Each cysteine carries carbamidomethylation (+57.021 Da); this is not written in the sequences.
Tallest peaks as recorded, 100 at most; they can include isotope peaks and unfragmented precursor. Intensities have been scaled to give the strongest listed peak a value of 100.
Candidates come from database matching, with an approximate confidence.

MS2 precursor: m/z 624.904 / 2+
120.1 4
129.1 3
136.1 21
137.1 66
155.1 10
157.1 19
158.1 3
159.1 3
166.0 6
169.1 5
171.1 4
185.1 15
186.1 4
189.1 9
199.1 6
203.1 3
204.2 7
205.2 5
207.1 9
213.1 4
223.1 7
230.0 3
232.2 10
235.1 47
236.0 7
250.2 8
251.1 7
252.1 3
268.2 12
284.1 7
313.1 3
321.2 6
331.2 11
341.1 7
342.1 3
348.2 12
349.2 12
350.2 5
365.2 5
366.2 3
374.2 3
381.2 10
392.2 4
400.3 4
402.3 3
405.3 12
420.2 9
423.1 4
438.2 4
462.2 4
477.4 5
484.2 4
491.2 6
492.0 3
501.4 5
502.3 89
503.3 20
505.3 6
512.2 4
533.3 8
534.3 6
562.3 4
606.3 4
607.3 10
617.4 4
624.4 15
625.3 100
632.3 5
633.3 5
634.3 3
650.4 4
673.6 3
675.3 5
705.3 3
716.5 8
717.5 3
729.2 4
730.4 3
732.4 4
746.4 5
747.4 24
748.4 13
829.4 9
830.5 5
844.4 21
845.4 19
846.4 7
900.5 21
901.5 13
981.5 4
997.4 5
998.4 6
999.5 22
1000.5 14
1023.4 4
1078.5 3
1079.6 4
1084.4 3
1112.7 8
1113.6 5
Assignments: y1-H2O at 137.1, y1 at 155.1, b2-H2O at 232.2, b2 at 250.2, y2 at 268.2, a3 at 321.2, b3-H2O at 331.2, b3 at 349.2, a4 at 392.2, b4-H2O at 402.3, y3 at 405.3, b4 at 420.2, y4-H2O at 484.2, y4 at 502.3, y4 13C at 503.3, a5 at 505.3, b5 at 533.3, b6 at 632.3, y6 at 716.5, y6 13C at 717.5, b7 at 747.4, b7 13C at 748.4, y7 at 829.4, y7 13C at 830.5, b8 at 844.4, y8 at 900.5, y8 13C at 901.5, y9 at 999.5, y9 13C at 1000.5, y10 at 1112.7, y10 13C at 1113.6
Best candidate: K(+8)LVAIVDPHIK(+8) - 99%
Elemental formula: C46[13C]12H101N11[15N]4O14
Calculated mass: 1247.7936 Da
Share of listed intensity explained: 46%
Bond coverage: 10 of 10
From protein: Neutral alpha-glucosidase AB (GANAB, Q14697)
Protein positions: 462-472
Observed mass: 1247.793 Da
Residues whose order the peaks leave open: none

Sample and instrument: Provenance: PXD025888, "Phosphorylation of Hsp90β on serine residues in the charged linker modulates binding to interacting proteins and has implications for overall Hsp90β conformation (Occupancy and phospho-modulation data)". The sample was sourced from Homo sapiens. Mass spectrometer used: Orbitrap Fusion. Fragments were measured at unit resolution, so match them within 0.5 m/z.